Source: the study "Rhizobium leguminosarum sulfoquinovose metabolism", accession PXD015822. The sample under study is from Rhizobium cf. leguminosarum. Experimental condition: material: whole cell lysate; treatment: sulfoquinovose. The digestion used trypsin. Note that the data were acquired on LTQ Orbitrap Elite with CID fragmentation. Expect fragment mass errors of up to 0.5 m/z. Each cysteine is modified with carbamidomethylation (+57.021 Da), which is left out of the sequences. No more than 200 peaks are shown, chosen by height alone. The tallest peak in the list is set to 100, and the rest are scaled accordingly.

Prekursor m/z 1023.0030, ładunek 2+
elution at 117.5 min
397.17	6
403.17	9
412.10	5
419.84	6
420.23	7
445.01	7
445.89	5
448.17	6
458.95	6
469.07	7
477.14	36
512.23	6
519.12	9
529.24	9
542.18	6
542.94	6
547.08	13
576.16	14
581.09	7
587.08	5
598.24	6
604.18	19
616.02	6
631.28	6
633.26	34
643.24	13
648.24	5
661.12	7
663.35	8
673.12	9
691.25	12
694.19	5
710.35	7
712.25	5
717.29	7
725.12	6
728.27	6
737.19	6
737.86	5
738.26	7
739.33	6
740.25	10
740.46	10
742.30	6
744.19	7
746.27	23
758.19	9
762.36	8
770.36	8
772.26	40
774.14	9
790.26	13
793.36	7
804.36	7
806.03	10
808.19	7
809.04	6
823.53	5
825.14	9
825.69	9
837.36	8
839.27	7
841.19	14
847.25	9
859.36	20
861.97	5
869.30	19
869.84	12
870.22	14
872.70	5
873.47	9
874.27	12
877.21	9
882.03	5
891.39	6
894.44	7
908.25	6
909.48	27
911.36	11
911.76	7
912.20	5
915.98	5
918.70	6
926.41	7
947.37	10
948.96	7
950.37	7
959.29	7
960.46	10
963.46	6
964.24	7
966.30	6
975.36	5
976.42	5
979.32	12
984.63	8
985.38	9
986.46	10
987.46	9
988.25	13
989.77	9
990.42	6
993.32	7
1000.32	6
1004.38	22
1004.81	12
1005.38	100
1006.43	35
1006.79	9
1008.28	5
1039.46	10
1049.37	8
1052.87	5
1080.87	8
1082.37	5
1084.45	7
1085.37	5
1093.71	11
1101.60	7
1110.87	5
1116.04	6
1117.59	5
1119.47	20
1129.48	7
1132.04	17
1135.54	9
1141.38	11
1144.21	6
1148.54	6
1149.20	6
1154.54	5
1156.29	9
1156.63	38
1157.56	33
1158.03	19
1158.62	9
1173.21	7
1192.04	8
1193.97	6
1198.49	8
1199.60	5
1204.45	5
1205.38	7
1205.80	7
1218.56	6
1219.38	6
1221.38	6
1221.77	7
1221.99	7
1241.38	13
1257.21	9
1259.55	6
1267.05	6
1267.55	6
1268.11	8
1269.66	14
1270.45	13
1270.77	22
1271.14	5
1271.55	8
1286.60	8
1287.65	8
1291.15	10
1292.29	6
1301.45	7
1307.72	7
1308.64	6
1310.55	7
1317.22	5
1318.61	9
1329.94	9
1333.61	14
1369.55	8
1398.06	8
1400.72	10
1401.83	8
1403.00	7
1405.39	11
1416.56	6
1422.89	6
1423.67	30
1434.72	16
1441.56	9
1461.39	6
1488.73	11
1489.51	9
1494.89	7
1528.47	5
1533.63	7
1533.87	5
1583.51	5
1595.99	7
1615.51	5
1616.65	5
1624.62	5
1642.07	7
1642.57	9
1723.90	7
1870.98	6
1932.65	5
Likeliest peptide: (-17.03)-QTDAIVTDVLDSSISNDLR, 90%
Mods: cyclisation to pyroglutamate on the N-terminus
Elemental formula: C85H141N23O35
Intensity explained: 15%
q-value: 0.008
Neutral mass: 2043.991 Da
Order taken from the database: Q1-D3, A4-I5, S15-N16, D17-L18
What each peak is:
y3+	403.17
y5+	604.18
y6+	717.29
y7+	804.36
y8+	891.39
y9+	1006.43
y10+	1119.47
y11+	1218.56
y12+	1333.61
y13+	1434.72
y14+	1533.63
y16++	859.36
b5+	512.23
b7+	712.25
b9+	926.41
b10+	1039.46
b11+	1154.54
b12+	1241.38
b14+	1441.56
b18+	1870.98
b7-H2O+	694.19
b13-H2O+	1310.55
b14-H2O+	1423.67
b16-H2O+	1624.62
y11+ 13C	1219.38